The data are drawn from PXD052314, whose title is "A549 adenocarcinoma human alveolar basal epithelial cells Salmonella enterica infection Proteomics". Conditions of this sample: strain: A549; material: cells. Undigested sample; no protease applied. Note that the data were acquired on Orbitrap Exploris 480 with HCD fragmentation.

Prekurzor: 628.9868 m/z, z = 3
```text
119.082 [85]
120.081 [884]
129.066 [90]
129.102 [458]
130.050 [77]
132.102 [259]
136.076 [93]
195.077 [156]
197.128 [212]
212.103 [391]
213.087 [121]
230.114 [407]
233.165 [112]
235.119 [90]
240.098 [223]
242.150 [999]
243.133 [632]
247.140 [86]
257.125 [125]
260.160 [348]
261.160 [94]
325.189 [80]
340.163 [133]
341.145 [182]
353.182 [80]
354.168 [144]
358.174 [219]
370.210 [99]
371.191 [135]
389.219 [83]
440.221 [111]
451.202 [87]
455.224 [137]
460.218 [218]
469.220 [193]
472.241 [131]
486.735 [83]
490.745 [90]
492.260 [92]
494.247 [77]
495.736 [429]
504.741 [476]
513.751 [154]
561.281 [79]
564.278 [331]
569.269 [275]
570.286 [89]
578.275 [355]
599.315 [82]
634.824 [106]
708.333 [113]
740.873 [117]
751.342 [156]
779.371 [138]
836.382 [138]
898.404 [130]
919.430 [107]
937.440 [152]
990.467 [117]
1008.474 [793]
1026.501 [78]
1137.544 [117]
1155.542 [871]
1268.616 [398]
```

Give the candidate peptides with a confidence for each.
[+42.0106]-SKPHSEAGTAFIQTQQL
Estimated probability: 0.99
Runners-up: none in contention

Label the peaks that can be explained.
y1 (132.102), y2 (260.160), b1 (130.050), b4 (492.260), b6 (708.333), b7 (779.371), b8 (836.382), b9 (937.440), b9++ (469.220), b10 (1008.474), b10++ (504.741), b11 (1155.542), b11++ (578.275), b12 (1268.616), b12++ (634.824), y2-H2O (242.150), y2-NH3 (243.133), y3-H2O (370.210), y3-NH3 (371.191), y4-NH3 (472.241), y5-H2O (599.315), b5-H2O (561.281), b9-H2O (919.430), b9-H2O++ (460.218), b10-H2O (990.467), b10-H2O++ (495.736), b11-H2O (1137.544), b11-H2O++ (569.269), internal AG (129.066), internal QT-H2O (212.103), internal QT (230.114), internal FI-CO (233.165), internal PH (235.119), internal QQ (257.125), internal FI (261.160), internal QTQ-H2O (340.163), internal QTQ (358.174), internal FIQ (389.219), imm. F (120.081)